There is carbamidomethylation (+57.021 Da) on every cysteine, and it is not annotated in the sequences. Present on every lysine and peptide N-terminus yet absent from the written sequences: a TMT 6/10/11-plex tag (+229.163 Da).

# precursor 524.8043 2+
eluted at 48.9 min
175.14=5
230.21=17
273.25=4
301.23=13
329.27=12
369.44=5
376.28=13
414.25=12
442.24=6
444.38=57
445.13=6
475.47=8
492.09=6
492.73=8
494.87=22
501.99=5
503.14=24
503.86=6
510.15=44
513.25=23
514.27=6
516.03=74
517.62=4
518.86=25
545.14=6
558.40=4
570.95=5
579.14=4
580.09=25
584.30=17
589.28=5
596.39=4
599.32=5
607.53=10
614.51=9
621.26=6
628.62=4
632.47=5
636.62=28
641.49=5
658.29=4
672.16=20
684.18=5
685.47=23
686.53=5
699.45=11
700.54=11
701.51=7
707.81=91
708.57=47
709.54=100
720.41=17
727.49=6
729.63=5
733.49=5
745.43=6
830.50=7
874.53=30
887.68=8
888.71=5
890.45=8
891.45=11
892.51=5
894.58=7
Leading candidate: VLATMER
Assignment confidence: near certain, 98%
PTMs: only the fixed ones; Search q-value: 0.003; Protein: Alpha-catulin (CTNNAL1, Q9UBT7); Organism: Homo sapiens; Neutral mass: 1047.594 Da; Order not shown by the fragments: none
Marked peaks: {"175.14": "y1", "301.23": "a1", "329.27": "b1", "414.25": "a2", "442.24": "b2", "513.25": "b3", "514.27": "b3 isotope", "516.03": "p-18^2+", "589.28": "y5-18", "596.39": "b4-18", "607.53": "y5", "614.51": "b4", "720.41": "y6", "727.49": "b5-18", "745.43": "b5", "874.53": "b6"}

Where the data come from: The sample originates from Homo sapiens. Conditions of this sample: fraction: 5. Proteolysis: trypsin. Fragmentation: CID; instrument: Orbitrap Fusion Lumos. Fragment m/z values are accurate only to about 0.5.